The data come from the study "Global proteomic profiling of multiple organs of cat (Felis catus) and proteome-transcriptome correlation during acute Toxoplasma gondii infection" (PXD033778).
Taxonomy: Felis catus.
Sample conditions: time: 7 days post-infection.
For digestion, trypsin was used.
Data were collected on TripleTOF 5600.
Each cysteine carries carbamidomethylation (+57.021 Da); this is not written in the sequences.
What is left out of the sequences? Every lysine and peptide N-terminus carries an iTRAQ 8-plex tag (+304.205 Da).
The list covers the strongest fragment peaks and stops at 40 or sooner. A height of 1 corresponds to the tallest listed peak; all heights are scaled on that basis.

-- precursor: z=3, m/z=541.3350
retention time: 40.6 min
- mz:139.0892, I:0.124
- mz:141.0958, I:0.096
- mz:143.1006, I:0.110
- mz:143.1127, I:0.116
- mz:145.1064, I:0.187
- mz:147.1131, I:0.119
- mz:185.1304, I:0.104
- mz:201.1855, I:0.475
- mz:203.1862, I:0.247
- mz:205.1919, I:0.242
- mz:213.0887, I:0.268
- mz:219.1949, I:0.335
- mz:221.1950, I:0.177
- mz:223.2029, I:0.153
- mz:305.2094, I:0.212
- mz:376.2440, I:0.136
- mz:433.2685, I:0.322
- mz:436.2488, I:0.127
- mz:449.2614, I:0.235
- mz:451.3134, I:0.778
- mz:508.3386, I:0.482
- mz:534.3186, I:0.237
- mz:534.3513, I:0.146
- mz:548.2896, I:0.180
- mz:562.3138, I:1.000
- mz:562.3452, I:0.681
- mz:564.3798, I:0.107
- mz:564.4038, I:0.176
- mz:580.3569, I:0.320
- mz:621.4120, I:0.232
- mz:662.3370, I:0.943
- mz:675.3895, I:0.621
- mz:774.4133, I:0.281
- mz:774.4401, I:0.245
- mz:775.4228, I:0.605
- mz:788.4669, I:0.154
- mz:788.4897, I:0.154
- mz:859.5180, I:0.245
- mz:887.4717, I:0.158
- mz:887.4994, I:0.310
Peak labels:
| m/z | ion |
|---|---|
| 451.3134 | y(1) |
| 564.4038 | y(2) |
| 376.2440 | b(1) |
| 433.2685 | b(2) |
| 548.2896 | b(3) |
| 662.3370 | b(4) |
| 775.4228 | b(5) |
| 305.2094 | cleaved tag |
Best hit: AGDNILAVLK
Est. probability: 0.99
Competing matches: -
Formula: C59[13C]14H128N18[15N]2O20
Monoisotopic mass: 1621.0024 Da
Error: -11.9 ppm
Protein match: Endoplasmic reticulum metallopeptidase 1 (ERMP1, A0ABI7WP20)
Residues: 371-380
Organism: Felis catus
Neutral mass: 1620.983 Da
Order not shown by the fragments: L6-V8